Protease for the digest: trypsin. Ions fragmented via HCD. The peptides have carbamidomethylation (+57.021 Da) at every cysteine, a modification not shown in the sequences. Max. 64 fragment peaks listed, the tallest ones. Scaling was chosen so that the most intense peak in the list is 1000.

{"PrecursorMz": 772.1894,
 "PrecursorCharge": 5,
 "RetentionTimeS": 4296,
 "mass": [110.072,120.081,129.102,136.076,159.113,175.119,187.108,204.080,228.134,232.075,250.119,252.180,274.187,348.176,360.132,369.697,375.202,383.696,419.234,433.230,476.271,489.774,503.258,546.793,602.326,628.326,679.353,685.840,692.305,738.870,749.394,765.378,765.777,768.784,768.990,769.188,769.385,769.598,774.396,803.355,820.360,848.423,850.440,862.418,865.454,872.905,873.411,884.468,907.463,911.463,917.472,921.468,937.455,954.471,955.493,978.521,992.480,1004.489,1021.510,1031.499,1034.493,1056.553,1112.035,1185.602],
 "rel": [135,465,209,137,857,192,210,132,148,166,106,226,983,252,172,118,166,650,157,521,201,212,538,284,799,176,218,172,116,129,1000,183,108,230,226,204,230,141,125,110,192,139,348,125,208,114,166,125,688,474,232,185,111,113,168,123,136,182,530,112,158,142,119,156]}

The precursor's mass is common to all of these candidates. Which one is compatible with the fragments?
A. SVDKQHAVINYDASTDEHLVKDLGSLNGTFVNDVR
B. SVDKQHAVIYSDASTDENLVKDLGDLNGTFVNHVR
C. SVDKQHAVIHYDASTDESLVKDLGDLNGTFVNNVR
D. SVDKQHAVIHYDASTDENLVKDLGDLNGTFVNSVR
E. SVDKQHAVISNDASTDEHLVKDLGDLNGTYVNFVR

It's A: SVDKQHAVINYDASTDEHLVKDLGSLNGTFVNDVR.

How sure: 0.99
Peaks accounted for: 175.119 = y1 | 274.187 = y2 | 503.258 = y4 | 602.326 = y5 | 749.394 = y6 | 375.202 = y6++ | 850.440 = y7 | 907.463 = y8 | 1021.510 = y9 | 187.108 = b2 | 348.176 = b6++ | 383.696 = b7++ | 865.454 = b8 | 433.230 = b8++ | 489.774 = b9++ | 546.793 = b10++ | 628.326 = b11++ | 685.840 = b12++ | 872.905 = b16++ | 1112.035 = b20++ | 1004.489 = y9-NH3 | 848.423 = b8-NH3 | 159.113 = a2 | 768.784 = precursor-NH3^5 | 228.134 = internal IN | 110.072 = imm(H) | 120.081 = imm(F) | 136.076 = imm(Y) | 768.990 = precursor-NH3^5 isotope | 769.188 = precursor-NH3^5 2nd isotope | 769.385 = precursor-NH3^5 3rd isotope | 873.411 = b16++ isotope